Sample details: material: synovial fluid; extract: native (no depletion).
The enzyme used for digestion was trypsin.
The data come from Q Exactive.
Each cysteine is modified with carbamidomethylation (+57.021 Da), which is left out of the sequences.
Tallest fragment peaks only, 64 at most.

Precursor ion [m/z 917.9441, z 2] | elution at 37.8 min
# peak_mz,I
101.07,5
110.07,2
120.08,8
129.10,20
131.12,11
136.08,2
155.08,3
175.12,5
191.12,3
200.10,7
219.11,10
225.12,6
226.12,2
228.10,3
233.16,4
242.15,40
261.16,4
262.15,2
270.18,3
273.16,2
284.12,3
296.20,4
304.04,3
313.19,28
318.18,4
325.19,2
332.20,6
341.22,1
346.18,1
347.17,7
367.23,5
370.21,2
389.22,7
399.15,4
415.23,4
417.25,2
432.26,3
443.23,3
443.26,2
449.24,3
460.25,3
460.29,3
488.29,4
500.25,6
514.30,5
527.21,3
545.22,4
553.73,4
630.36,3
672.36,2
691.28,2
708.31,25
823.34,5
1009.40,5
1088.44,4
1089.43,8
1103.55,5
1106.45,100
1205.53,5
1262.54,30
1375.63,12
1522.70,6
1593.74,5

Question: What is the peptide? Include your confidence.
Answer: LQAFLGVPGEDQGCTSR (prob. 99%)

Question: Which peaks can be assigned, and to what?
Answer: 101.07 -> imm. Q, 120.08 -> imm. F, 155.08 -> internal-PG, 175.12 -> y_1, 191.12 -> internal-AF-CO, 200.10 -> internal-QA, 219.11 -> internal-AF, 225.12 -> b_2-NH3, 233.16 -> internal-FL-CO, 242.15 -> b_2, 261.16 -> internal-FL, 262.15 -> y_2, 270.18 -> internal-LGV, 284.12 -> internal-PGE, 313.19 -> b_3, 318.18 -> internal-FLG, 332.20 -> internal-AFL, 346.18 -> y_3-NH3, 347.17 -> internal-QAF, 367.23 -> internal-LGVP, 389.22 -> internal-AFLG, 399.15 -> internal-PGED, 417.25 -> internal-FLGV, 432.26 -> a_4, 443.23 -> b_4-NH3, 460.25 -> b_4, 527.21 -> internal-PGEDQ, 545.22 -> y_10-NH3^2+, 553.73 -> y_10^2+, 630.36 -> b_6, 691.28 -> y_6-NH3, 708.31 -> y_6, 823.34 -> y_7, 1009.40 -> y_9, 1088.44 -> y_10-H2O, 1089.43 -> y_10-NH3, 1106.45 -> y_10, 1205.53 -> y_11, 1262.54 -> y_12, 1375.63 -> y_13, 1522.70 -> y_14, 1593.74 -> y_15

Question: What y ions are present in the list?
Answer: y1, y2, y6, y7, y9, y10, y11, y12, y13, y14 and y15.

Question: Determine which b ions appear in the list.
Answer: b2, b3, b4 and b6.